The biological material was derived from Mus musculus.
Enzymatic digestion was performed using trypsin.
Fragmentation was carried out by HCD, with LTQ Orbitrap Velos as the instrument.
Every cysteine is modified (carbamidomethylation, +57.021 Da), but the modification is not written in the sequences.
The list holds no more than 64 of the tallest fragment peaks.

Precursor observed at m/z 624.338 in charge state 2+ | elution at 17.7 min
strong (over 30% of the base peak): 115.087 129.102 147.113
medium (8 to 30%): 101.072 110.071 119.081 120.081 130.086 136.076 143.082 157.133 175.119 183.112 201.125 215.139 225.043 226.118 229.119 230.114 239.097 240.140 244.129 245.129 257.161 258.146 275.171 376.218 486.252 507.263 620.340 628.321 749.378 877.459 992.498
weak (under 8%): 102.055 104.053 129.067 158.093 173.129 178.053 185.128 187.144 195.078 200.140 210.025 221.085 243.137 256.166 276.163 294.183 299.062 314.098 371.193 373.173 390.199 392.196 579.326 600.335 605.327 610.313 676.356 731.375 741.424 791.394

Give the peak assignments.
ion	m/z
imm(Q)	101.072
imm(E)	102.055
imm(M)	104.053
a2	115.087
y1-H2O	129.102
y1-NH3	130.086
b2	143.082
y1	147.113
b3	256.166
y2-H2O	257.161
y2-NH3	258.146
y2	275.171
b4	371.193
internal-DKE	373.173
y3	376.218
internal-LDKE	486.252
y4	507.263
a6	600.335
b6-H2O	610.313
y5	620.340
b6	628.321
y6-H2O	731.375
b7	741.424
y6	749.378
y8	992.498

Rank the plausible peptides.
AALDKELMTQK
Estimated probability: 0.99